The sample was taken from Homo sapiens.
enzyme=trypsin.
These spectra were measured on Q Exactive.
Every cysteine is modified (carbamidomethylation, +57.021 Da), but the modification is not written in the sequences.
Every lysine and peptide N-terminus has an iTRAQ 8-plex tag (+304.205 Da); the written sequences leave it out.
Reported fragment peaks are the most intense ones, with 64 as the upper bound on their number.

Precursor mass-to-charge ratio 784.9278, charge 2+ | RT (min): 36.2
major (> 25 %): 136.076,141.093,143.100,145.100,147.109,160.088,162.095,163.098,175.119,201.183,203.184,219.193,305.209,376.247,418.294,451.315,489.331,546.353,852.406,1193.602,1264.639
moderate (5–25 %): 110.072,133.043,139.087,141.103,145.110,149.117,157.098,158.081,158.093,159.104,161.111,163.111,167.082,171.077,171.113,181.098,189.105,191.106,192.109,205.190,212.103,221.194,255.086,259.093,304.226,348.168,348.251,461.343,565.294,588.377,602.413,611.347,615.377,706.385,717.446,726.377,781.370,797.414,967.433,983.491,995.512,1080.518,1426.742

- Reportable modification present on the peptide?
  No, none to report.

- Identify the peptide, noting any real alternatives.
  1. ALLDASETTSTR, probability 0.99

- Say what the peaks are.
  y1-NH3 at 158.093, y1 at 175.119, a1 at 348.251, b1 at 376.247, a2 at 461.343, b2 at 489.331, y5 at 565.294, b3 at 602.413, b4 at 717.446, y7 at 781.370, y8 at 852.406, y9 at 967.433, y10 at 1080.518, y11 at 1193.602

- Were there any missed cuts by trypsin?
  No missed sites.

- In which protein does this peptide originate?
  E3 ubiquitin/ISG15 ligase TRIM25 (TRIM25, Q14258), residues 250 to 261.